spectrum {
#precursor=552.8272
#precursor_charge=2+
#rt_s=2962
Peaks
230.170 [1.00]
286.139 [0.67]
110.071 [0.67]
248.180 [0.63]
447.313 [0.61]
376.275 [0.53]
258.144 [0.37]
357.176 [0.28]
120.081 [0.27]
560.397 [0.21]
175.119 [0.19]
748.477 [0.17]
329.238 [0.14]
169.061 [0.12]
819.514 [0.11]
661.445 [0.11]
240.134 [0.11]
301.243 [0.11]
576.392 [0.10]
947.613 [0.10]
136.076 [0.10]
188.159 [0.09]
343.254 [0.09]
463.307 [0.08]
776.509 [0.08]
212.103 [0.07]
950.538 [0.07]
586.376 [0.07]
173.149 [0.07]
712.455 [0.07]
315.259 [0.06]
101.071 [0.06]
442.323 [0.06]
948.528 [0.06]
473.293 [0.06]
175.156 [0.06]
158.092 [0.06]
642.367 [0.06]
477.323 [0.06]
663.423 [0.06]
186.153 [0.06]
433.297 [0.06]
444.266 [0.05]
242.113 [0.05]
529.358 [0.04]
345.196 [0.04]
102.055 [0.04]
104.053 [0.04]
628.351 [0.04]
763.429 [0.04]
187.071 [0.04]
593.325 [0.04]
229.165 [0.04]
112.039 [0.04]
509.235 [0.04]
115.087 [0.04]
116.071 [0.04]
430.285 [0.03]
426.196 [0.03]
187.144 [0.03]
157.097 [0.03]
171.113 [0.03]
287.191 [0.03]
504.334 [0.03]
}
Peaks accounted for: 376.28 y1 +K(+229.16), 447.31 y2 +A, 560.40 y3 +L, 661.45 y4 +T, 748.48 y5 +S, 819.51 y6 +A, 187.07 b2 +(+42.01)-SG, 286.14 b3 +V, 357.18 b4 +A, 430.29 y2-NH3, 169.06 b2-H2O, 426.20 b5-H2O, 102.06 a1, 258.14 a3, 230.17 whole tag
Peptide matches:
1. (+42.01)-SGVASTLAK(+229.16) (firm, 99%)
Molecular formula: C45[13C]4H86N11[15N]O16
Calculated monoisotopic mass: 1103.6389 Da
Explained intensity: 49%
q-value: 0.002
From protein: Calpain-1 catalytic subunit (CAPN11, I3JJW9)
Residues: 2-10
Order not shown by the fragments: S1-G2

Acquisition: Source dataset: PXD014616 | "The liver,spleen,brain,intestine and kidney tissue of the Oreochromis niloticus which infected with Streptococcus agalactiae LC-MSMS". Species sampled: Oreochromis niloticus niloticus. Nile tilapia were infected with a virulent Streptococcus agalactiae strain (HN016) or its attenuated passage-derived strain (YM001), alongside uninfected controls, to study how the pathogen causes acute meningitis. Host tissues were analysed by TMT-labelled quantitative proteomics with high-pH peptide fractionation. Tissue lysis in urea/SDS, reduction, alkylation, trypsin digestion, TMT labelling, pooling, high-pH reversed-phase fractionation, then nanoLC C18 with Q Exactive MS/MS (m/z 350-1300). Sample conditions: fraction: 10. The digesting enzyme was trypsin. Acquired on Q Exactive with HCD.